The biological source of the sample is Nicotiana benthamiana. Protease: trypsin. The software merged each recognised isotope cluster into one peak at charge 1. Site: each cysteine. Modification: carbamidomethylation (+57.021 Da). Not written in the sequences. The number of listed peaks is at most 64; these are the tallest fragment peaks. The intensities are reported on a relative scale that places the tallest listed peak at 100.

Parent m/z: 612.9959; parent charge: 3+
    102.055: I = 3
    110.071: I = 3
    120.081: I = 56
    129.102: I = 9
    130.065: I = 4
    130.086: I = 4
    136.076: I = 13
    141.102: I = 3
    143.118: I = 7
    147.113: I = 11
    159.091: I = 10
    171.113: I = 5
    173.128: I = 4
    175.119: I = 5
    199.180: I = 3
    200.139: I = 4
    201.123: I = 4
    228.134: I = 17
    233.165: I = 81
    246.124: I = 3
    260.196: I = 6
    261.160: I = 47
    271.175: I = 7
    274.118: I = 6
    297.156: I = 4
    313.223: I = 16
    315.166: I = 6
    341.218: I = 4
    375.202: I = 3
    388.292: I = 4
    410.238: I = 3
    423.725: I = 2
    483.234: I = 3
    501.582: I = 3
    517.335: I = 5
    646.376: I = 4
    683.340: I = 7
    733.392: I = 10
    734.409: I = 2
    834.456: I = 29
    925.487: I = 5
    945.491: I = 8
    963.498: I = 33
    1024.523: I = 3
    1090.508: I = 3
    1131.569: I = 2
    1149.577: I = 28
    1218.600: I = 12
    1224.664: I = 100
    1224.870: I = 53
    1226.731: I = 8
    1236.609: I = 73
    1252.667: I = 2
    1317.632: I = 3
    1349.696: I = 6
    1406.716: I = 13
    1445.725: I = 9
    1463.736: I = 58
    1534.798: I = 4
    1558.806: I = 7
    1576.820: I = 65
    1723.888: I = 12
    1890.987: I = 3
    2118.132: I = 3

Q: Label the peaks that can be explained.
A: y1 147.113; y2 260.196; y3 388.292; y4 517.335; y5 646.376; y7 834.456; y8 963.498; y9 1149.577; y10 1236.609; y11 1349.696; y12 1406.716; y13 1463.736; y14 1576.820; y15 1723.888; b2 261.160; y1-H2O 129.102; y1-NH3 130.086; y8-H2O 945.491; y9-H2O 1131.569; y10-H2O 1218.600; y13-H2O 1445.725; y14-H2O 1558.806; a2 233.165; int IG-CO 143.118; int IG 171.113; int IS-CO 173.128; int IS 201.123; int IGG 228.134; int SW-CO 246.124; int SW 274.118; int GGIS 315.166; int IGGI 341.218; int FIGG 375.202; Imm-E 102.055; Imm-F 120.081; Imm-W 159.091

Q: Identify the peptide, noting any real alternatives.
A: LFIGGISWETSEEKLK
Confidence in the match: 0.99

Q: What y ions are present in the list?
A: y1, y2, y3, y4, y5, y7, y8, y9, y10, y11, y12, y13, y14 and y15.

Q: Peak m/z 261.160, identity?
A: The peak at m/z 261.160 is assigned to b2, which represents the first 2 residues (LF), charge 1+.